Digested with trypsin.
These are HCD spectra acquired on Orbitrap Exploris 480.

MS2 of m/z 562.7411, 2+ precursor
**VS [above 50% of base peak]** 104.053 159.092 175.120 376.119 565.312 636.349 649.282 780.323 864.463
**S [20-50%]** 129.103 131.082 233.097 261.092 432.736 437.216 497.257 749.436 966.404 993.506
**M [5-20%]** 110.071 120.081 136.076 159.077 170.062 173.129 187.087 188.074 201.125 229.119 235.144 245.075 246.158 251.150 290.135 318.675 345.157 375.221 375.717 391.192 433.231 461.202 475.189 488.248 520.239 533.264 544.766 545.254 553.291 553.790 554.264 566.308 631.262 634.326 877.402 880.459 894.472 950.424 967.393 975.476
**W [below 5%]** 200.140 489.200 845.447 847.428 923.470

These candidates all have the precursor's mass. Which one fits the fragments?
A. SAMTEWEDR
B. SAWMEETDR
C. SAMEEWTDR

Result: B, SAWMEETDR.

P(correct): 99%
Ions assigned: 104.053 imm M, 131.082 a2, 159.077 b2, 159.092 imm W, 175.120 y1, 345.157 b3, 391.192 y3, 475.189 y7-NH3++, 520.239 y4, 649.282 y5, 780.323 y6, 966.404 y7